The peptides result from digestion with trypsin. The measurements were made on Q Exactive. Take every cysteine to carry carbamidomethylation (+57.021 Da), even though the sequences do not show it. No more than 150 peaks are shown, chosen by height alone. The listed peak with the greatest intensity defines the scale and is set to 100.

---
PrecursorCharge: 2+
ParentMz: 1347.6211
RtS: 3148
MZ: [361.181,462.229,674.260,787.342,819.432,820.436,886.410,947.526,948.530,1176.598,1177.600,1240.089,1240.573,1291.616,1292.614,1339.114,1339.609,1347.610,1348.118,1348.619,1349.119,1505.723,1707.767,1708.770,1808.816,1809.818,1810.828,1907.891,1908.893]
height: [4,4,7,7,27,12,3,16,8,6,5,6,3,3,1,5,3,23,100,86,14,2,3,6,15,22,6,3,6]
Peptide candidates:
* TDAEAADLVTSDVDDNDKPFLTGER - 90%
Molecular formula: C112H176N30O47 | Neutral mass: 2693.228 Da
Peaks accounted for:
m/z 361.181: y3
m/z 462.229: y4
m/z 674.260: b7
m/z 787.342: b8
m/z 819.432: y7
m/z 820.436: y7 M+1
m/z 886.410: b9
m/z 947.526: y8
m/z 948.530: y8 M+1
m/z 1176.598: y10
m/z 1177.600: y10 M+1
m/z 1291.616: y11
m/z 1292.614: y11 M+1
m/z 1339.114: prec-NH3 2+
m/z 1339.609: prec-NH3 2+ M+1
m/z 1347.610: prec 2+
m/z 1505.723: y13
m/z 1707.767: y15
m/z 1708.770: y15 M+1
m/z 1808.816: y16
m/z 1809.818: y16 M+1
m/z 1810.828: y16 M+2
m/z 1907.891: y17
m/z 1908.893: y17 M+1